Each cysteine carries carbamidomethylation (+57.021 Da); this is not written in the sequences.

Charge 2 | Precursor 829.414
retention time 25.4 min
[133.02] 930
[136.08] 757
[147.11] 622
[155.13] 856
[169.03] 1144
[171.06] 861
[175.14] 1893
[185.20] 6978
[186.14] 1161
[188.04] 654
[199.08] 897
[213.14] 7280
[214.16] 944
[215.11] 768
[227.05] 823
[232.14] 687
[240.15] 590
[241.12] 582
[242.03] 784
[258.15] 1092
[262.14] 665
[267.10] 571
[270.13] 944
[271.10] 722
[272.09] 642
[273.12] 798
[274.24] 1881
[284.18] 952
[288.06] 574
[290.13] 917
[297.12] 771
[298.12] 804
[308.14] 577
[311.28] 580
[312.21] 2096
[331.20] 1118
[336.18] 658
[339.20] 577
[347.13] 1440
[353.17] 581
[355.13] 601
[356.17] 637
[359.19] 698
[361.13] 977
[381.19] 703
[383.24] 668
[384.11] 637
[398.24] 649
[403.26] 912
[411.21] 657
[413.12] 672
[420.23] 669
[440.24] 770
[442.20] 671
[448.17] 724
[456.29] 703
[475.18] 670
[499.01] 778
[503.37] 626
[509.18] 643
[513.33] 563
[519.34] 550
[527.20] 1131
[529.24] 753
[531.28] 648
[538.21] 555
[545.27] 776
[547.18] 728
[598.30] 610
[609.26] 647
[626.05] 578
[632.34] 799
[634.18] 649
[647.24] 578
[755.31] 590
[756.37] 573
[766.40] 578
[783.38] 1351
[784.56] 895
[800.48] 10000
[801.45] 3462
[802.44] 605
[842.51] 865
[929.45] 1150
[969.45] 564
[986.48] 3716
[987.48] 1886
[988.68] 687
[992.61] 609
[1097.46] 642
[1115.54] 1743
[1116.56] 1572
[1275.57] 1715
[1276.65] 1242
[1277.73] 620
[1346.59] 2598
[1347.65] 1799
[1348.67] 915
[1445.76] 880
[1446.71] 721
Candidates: {"LVVACEGEPATQEVR": "99%"}
Elemental formula: C69H116N20O25S | Calculated monoisotopic mass: 1656.8141 Da | Intensity explained: 51% | Bond coverage: 12 of 14 | From protein: Choice-of-anchor I domain-containing protein (CHLRE_08g359300v5, A8JGF3) | Protein positions: 182-196 | Species: Chlamydomonas reinhardtii | Measured neutral mass: 1656.813 Da | Order not shown by the fragments: L1-V2, P9-A10
Peak assignments:
  175.14 y1
  185.20 a2
  213.14 b2
  274.24 y2
  284.18 a3
  312.21 b3
  383.24 b4
  403.26 y3
  513.33 y4-H2O
  531.28 y4
  632.34 y5
  783.38 y7-NH3
  800.48 y7
  801.45 y7+i
  929.45 y8
  969.45 y9-NH3
  986.48 y9
  987.48 y9+i
  1097.46 y10-H2O
  1115.54 y10
  1275.57 y11
  1276.65 y11+i
  1346.59 y12
  1347.65 y12+i
  1445.76 y13
  1446.71 y13+i

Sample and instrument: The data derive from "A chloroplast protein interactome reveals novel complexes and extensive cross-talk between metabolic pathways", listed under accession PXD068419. The sample was sourced from Chlamydomonas reinhardtii. Conditions of this sample: material: cells; genotype: expressing Venus-3xFLAG-tagged chloroplast protein; treatment: anti-FLAG affinity purification; medium: TP medium, air bubbling, 150 umol photons m-2 s-1 light; extract: FLAG pull-down eluate, in-gel tryptic digest. Digestion: trypsin. The measurements were made on Orbitrap Fusion Lumos. The fragment scans are low resolution (about ±0.5 m/z).